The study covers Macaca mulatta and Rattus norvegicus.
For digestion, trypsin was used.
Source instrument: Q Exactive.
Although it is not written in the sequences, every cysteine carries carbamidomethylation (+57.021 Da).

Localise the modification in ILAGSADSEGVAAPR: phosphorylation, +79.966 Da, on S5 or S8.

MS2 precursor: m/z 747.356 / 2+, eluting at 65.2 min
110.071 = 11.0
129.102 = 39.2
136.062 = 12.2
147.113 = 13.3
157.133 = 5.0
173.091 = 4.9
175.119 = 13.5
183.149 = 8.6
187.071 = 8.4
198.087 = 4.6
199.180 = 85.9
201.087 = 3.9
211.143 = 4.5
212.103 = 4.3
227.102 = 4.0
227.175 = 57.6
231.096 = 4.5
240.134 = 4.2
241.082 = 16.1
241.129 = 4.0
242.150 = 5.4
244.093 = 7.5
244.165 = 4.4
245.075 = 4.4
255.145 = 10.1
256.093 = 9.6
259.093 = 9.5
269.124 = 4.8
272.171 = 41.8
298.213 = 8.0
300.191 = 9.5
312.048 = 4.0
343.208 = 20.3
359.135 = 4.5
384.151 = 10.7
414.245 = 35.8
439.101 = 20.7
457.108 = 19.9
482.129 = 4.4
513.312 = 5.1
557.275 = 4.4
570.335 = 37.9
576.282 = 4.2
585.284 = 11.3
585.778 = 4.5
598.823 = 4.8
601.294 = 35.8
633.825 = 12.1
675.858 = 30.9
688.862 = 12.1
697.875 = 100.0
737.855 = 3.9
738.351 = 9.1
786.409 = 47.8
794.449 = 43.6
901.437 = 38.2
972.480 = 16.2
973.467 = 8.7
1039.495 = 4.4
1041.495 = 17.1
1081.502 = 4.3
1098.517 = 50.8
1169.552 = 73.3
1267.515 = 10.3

Modification site S5, peptide ILAGS(ph)ADSEGVAAPR. It is S5, and not S8, that fits y8 at 786.409, y9 at 901.437 and y10 at 972.480.

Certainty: secure
Peak assignments: 175.12 -> y1, 187.07 -> int AD, 199.18 -> a2, 227.18 -> b2, 240.13 -> int AAP, 242.15 -> int LAG, 255.15 -> y2-NH3, 272.17 -> y2, 298.21 -> b3, 343.21 -> y3, 414.25 -> y4, 513.31 -> y5, 570.34 -> y6, 585.28 -> y13-H3PO4++, 738.35 -> precursor-H2O++, 786.41 -> y8, 901.44 -> y9, 972.48 -> y10, 1041.50 -> y11-H3PO4, 1098.52 -> y12-H3PO4, 1169.55 -> y13-H3PO4